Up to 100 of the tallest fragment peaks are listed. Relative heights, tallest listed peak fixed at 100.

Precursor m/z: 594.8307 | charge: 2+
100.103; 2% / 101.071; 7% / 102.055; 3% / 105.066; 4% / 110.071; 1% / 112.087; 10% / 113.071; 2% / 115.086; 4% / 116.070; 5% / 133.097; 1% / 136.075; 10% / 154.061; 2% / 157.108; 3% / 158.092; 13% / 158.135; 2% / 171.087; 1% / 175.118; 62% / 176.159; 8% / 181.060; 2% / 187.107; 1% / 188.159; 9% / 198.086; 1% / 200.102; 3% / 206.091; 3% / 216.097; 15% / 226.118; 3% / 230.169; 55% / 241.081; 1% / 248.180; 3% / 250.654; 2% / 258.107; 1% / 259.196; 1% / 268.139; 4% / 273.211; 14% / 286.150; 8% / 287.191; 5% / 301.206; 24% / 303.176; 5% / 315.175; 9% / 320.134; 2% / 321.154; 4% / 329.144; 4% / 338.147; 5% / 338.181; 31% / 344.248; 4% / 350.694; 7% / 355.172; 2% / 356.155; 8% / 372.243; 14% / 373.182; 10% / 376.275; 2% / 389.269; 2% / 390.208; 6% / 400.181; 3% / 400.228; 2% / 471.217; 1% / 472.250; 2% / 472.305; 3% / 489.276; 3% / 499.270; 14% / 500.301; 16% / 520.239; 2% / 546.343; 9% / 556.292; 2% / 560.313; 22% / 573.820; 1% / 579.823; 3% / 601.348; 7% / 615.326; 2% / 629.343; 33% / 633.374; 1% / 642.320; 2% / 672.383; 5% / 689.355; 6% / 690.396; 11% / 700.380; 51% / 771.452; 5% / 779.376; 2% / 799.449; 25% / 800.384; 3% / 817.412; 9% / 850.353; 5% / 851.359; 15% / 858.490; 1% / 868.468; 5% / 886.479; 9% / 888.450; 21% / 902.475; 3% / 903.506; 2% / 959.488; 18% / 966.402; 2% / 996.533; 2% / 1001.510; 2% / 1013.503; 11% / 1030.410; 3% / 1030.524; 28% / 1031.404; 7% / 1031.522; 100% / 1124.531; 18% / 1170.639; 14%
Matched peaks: 101.071 (immonium Q), 102.055 (immonium E), 112.087 (immonium R-NH3), 157.108 (y1-H2O+), 158.092 (y1-NH3+), 175.118 (y1+), 187.107 (VS internal), 198.086 (SQ-H2O internal), 200.102 (AQ internal), 216.097 (SQ internal), 230.169 (whole tag), 258.107 (QE internal), 273.211 (a1+), 286.150 (y2-NH3+), 301.206 (b1+), 303.176 (y2+), 329.144 (AQE internal), 344.248 (a2+), 372.243 (b2+), 373.182 (y3-NH3+), 390.208 (y3+), 400.181 (AQEA internal), 472.250 (y4-NH3+), 472.305 (a3+), 489.276 (y4+), 500.301 (b3+), 560.313 (y5+), 601.348 (a4+), 629.343 (b4+), 672.383 (a5+), 689.355 (y6+), 700.380 (b5+), 771.452 (a6+), 799.449 (b6+), 800.384 (y7-NH3+), 817.412 (y7+), 858.490 (a7+), 868.468 (b7-H2O+), 886.479 (b7+), 888.450 (y8+), 996.533 (b8-H2O+)
Putative peptide: (tmt)-AAQEAVSQR, probability 0.99
Mods: a TMT 6/10/11-plex tag on the N-terminus | Formula: C46[13C]4H86N15[15N]O17 | Theoretical neutral mass: 1187.6461 Da | Share of listed intensity explained: 54% | Backbone bonds with an ion: 8 of 8 | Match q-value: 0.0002 | Source protein: protein disulfide-isomerase (NEMVEDRAFT_v1g117546, A7SGL1) | Location: 117-125 | Organism: Nematostella vectensis | Observed mass: 1187.647 Da

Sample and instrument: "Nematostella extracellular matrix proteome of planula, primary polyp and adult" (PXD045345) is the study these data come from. Origin (species): Nematostella vectensis. Conditions of this sample: material: decellularized mesoglea (extracellular matrix). The digestion used trypsin. Analysis was carried out on Q Exactive.